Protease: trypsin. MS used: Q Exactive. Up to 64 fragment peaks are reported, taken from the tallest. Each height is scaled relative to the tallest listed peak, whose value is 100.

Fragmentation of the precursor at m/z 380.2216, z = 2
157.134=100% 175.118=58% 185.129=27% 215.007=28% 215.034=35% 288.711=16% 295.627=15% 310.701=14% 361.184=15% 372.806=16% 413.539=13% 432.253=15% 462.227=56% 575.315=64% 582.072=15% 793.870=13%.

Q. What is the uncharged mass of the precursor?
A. Mass (neutral) 758.429 Da, computed as (m/z − 1.00728) × 2.

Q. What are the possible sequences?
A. ALLTADR
Confidence: secure

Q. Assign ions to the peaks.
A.
| m/z | ion |
|---|---|
| 157.13 | a2 |
| 175.12 | y1 |
| 185.13 | b2 |
| 361.18 | y3 |
| 462.23 | y4 |
| 575.32 | y5 |